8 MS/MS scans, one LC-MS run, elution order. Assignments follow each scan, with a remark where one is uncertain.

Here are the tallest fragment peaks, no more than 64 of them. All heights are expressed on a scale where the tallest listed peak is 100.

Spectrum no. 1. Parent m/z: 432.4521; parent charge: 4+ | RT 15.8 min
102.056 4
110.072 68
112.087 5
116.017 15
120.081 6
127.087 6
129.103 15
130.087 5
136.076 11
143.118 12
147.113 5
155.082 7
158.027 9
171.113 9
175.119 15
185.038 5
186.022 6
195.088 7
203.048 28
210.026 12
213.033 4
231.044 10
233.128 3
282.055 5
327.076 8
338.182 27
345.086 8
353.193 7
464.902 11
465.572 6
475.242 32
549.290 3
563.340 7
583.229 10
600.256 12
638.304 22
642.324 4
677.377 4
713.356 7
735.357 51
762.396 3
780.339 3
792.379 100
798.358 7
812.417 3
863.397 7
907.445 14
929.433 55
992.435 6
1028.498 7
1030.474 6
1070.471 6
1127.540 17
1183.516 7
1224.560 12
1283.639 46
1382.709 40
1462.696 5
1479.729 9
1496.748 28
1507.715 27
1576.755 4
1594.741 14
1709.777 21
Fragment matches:
- y1, 175.12
- y2, 338.18
- y3, 475.24
- y4, 638.30
- y5, 735.36
- y6, 792.38
- y7, 929.43
- y9, 1127.54
- y10, 1283.64
- y10++, 642.32
- y11, 1382.71
- y12, 1496.75
- b2, 231.04
- b3, 345.09
- b5, 600.26
- b7, 798.36
- b9, 992.44
- y12-NH3, 1479.73
- b2-H2O, 213.03
- b3-H2O, 327.08
- b5-NH3, 583.23
- b7-H2O, 780.34
- a1, 116.02
- a2, 203.05
- GP-CO internal, 127.09
- GP internal, 155.08
- HG internal, 195.09
- imm(H), 110.07
- imm(R-NH3), 112.09
- imm(Y), 136.08
Likeliest peptide: C(pyrocam)SNVRPTHGPYHYR
Confidence in the match: leaning

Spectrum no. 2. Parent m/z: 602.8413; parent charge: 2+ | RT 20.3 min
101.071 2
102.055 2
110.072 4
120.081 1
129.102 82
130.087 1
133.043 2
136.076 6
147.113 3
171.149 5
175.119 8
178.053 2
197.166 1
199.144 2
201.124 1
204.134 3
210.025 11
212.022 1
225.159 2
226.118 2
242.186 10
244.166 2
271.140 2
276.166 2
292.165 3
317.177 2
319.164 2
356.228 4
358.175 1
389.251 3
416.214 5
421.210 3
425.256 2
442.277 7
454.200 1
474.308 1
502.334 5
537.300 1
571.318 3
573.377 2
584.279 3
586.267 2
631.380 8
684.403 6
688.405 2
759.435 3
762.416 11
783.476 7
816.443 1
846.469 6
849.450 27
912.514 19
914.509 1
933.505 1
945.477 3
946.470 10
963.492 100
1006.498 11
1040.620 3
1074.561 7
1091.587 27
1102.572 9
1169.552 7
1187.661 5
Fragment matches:
- y1, 175.12
- y4, 442.28
- y5, 571.32
- y6, 684.40
- y7, 783.48
- y8, 912.51
- y9, 1040.62
- b2, 292.17
- b3, 421.21
- b6, 762.42
- y4-NH3, 425.26
- imm(E), 102.06
- imm(Y), 136.08
Likeliest peptide: YKEVLEPGLR picked at isotope +1
Confidence in the match: confident
Molecular formula: C55H90N14O16
Matched intensity: 16%
Species: Acanthamoeba castellanii
Order not shown by the fragments: P7-L9

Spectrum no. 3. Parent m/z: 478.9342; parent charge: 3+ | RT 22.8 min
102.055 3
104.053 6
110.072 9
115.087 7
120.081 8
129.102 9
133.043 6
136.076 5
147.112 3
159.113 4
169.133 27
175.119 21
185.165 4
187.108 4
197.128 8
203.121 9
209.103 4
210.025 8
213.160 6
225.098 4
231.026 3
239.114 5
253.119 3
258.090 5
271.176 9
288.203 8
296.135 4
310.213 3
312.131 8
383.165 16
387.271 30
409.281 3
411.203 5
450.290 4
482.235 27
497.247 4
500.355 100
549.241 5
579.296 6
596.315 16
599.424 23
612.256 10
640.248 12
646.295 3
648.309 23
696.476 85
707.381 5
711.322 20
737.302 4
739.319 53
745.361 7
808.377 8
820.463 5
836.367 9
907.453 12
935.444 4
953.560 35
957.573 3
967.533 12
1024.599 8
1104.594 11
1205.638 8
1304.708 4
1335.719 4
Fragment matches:
- y1, 175.12
- y2, 288.20
- y3, 387.27
- y4, 500.36
- y5, 599.42
- y6, 696.48
- y8, 953.56
- y9, 1024.60
- y12, 1335.72
- b2, 187.11
- b5, 482.24
- b7, 739.32
- b8, 836.37
- b9, 935.44
- y2-NH3, 271.18
- a2, 159.11
- a7, 711.32
- a8, 808.38
- PV-CO internal, 169.13
- VI-CO internal, 185.17
- PV internal, 197.13
- HA internal, 209.10
- VI internal, 213.16
- SH internal, 225.10
- PC(cam) internal, 258.09
- SHA internal, 296.14
- PVI internal, 310.21
- SSH internal, 312.13
- SSHA internal, 383.17
- PVIV internal, 409.28
- imm(H), 110.07
- imm(C(cam)), 133.04
Likeliest peptide: VSSHAPC(cam)PVIVIR
Confidence in the match: confident
Molecular formula: C63H107N19O17S
Precursor mass error: -0.4 ppm
Matched intensity: 71%
Species: Acanthamoeba castellanii
Cleavage: one end was not made by the enzyme
Order not shown by the fragments: S3-H4, P6-C7

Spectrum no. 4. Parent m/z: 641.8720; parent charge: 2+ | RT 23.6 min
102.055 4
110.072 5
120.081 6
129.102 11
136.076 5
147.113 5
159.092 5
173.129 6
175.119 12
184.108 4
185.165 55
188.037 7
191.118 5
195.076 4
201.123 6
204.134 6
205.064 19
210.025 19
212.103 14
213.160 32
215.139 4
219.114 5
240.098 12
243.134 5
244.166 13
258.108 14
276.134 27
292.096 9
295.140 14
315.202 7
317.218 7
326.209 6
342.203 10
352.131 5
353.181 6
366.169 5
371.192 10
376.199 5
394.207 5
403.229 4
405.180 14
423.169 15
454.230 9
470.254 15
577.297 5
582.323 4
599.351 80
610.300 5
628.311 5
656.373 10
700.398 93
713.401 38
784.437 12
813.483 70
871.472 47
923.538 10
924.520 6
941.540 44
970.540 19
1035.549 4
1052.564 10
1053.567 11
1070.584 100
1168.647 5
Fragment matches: none
Likeliest peptide: unidentified

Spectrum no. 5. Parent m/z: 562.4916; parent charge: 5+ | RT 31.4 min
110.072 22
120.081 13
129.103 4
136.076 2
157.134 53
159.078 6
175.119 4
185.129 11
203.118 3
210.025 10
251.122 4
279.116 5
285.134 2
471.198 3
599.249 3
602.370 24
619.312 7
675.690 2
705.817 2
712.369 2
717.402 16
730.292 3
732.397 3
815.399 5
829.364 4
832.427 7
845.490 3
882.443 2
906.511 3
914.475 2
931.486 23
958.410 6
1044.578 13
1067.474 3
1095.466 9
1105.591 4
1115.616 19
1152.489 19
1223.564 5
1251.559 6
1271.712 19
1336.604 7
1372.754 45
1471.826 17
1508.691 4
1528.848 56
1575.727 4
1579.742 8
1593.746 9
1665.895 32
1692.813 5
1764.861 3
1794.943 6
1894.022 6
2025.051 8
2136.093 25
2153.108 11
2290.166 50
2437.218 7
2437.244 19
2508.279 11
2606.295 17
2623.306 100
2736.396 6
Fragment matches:
- y1, 175.12
- y5, 602.37
- y6, 717.40
- y7, 832.43
- y8, 931.49
- y9, 1044.58
- y10, 1115.62
- y12, 1271.71
- y13, 1372.75
- y14, 1471.83
- y15, 1528.85
- y16, 1665.90
- y17, 1794.94
- y18, 1894.02
- y19, 2025.05
- y19+++, 675.69
- y20, 2153.11
- y21, 2290.17
- y22, 2437.24
- y23, 2508.28
- y24, 2623.31
- y25, 2736.40
- b2, 185.13
- b12, 1336.60
- b15, 1593.75
- b16, 1692.81
- y7-NH3, 815.40
- y8-NH3, 914.48
- y20-NH3, 2136.09
- y24-NH3, 2606.30
- b15-H2O, 1575.73
- a2, 157.13
- TG internal, 159.08
- FH internal, 285.13
- DAFH internal, 471.20
- imm(H), 110.07
- imm(F), 120.08
Likeliest peptide: AIDAFHQMVEHGVTGVAIVDDTGRLR picked at isotope +1
Confidence in the match: confident
Molecular formula: C121H195N37O38S
Matched intensity: 83%
Species: Acanthamoeba castellanii
Order not shown by the fragments: T22-L25

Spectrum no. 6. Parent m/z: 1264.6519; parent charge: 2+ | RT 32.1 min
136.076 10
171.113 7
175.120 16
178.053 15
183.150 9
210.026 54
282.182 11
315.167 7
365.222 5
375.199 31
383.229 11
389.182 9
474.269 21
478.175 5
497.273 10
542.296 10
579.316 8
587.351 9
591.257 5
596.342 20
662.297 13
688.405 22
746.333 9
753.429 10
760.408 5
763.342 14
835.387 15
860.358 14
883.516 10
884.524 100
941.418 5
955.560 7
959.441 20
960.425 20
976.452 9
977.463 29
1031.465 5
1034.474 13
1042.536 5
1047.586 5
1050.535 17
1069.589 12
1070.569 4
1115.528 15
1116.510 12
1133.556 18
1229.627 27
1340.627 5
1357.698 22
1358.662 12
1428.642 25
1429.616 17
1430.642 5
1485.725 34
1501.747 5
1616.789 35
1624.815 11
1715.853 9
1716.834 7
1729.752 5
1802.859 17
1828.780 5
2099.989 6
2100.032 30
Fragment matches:
- y1, 175.12
- y3, 375.20
- y4, 474.27
- y5, 587.35
- y6, 688.41
- y8, 884.52
- y9, 955.56
- y10, 1069.59
- y11, 1229.63
- y12, 1357.70
- y13, 1485.73
- y14, 1616.79
- y15, 1715.85
- y19, 2100.03
- y19++, 1050.54
- b2, 171.11
Likeliest peptide: AVLGSPSLSVMQQC(cam)NAPVTLVAER picked at isotope +1
Confidence in the match: confident
Molecular formula: C107H183N31O35S2
Matched intensity: 42%
Species: Acanthamoeba castellanii
Order not shown by the fragments: A1-V2, L3-S5, P6-S9, P17-V18, A22-E23

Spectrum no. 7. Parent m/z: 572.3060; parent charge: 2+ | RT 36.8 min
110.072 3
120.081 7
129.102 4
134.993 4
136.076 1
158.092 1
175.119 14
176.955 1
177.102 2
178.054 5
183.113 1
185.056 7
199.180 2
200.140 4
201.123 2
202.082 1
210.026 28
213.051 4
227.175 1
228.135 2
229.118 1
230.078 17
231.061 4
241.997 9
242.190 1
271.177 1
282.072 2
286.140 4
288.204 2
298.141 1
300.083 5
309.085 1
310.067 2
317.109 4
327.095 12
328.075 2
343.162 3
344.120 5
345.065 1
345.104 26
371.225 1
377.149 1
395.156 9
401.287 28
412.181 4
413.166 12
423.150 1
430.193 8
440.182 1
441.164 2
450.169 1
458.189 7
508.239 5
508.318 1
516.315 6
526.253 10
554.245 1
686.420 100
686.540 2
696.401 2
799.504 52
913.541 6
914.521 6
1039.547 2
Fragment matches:
- y1, 175.12
- y2, 288.20
- y3, 401.29
- y4, 516.32
- y6, 686.42
- y7, 799.50
- b2, 230.08
- b3, 345.10
- b4, 458.19
- y1-NH3, 158.09
- y2-NH3, 271.18
- b2-NH3, 213.05
- b3-H2O, 327.10
- b3-NH3, 328.08
- b4-H2O, 440.18
- b4-NH3, 441.16
- b5-NH3, 554.25
- a2, 202.08
- a3, 317.11
- a4, 430.19
- LL-CO internal, 199.18
- N(deam)L-CO internal, 201.12
- LL internal, 227.18
- N(deam)L internal, 229.12
- LGD internal, 286.14
- NN(deam)L internal, 343.16
Likeliest peptide: DNN(deam)LLGDLLR
Confidence in the match: leaning
Close rivals: DN(deam)NLLGDLLR (doubtful)
Species: Acanthamoeba castellanii

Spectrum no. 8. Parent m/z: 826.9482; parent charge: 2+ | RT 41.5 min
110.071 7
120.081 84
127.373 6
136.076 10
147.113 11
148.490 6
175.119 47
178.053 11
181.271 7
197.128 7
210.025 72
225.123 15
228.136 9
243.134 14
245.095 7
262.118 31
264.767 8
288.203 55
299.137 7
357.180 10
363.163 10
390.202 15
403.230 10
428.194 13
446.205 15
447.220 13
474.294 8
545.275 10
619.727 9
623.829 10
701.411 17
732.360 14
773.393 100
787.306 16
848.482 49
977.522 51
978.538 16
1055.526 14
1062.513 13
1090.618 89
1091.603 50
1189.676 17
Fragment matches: none
Likeliest peptide: unidentified

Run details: Source organism: Acanthamoeba castellanii str. Neff. Sample conditions: strain: Neff; material: purified mature cyst walls. The digestion used trypsin.